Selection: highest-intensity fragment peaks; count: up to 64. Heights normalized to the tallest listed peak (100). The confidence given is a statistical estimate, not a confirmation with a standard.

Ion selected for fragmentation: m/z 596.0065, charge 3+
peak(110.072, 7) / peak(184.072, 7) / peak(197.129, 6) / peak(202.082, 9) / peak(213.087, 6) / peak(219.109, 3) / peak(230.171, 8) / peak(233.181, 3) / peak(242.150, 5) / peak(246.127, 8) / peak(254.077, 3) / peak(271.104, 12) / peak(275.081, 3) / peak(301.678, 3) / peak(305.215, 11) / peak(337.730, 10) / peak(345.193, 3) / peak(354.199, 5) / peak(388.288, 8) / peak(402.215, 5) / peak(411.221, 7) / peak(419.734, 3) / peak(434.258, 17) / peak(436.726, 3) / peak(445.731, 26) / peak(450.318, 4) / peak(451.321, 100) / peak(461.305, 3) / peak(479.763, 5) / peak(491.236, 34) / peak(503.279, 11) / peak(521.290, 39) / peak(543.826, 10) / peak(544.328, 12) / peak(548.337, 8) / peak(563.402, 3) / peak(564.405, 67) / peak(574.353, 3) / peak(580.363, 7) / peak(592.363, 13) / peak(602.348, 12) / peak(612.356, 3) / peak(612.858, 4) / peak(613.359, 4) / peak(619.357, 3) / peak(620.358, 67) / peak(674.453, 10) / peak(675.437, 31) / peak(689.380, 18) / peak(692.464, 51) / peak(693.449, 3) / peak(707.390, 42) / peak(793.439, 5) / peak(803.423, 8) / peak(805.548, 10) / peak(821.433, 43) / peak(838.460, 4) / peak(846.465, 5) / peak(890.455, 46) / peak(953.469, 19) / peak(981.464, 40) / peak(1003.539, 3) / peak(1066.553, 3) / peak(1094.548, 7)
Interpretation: [TMTpro]-ESVSNC[Carbamidomethyl]IQLK[TMTpro]
Certainty: almost certain, 99%
PTMs: a TMTpro tag on the N-terminus, carbamidomethylation on C6 and a TMTpro tag on K10 | Theoretical neutral mass: 1784.9952 Da | Error: +1.4 ppm | Intensity explained: 69% | Cleavages seen: 9 of 9 | Species: Mus musculus | Order not fixed by the main ion series: none
Ion assignments: y1 (451.321), y2 (564.405), b3 (620.358), y3 (692.464), b5 (821.433), b4 (707.390), b6 (981.464), b2 (521.290), y3-NH3 (675.437), a6 (953.469), b4-H2O (689.380), b1 (434.258), a3 (592.363), b3-H2O (602.348), tag ion (305.215), b2-H2O (503.279), y4 (805.548), y3-H2O (674.453), int. SN (202.082), b5-H2O (803.423), b7 (1094.548), int. SN-H2O (184.072), a5 (793.439), int. IQ (242.150), a7 (1066.553), int. NC[Carbamidomethyl] (275.081)

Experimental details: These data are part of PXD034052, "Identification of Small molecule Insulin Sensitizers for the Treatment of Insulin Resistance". The sample was taken from Mus musculus. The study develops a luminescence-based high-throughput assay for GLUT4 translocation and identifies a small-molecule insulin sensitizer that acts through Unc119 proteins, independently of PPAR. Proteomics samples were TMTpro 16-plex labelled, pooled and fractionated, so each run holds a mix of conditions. Experimental condition: multiplex: pooled TMTpro-16plex channels of mixed experimental conditions. Protease: trypsin. The mass spectrometer used was Orbitrap Eclipse, with HCD as the fragmentation method.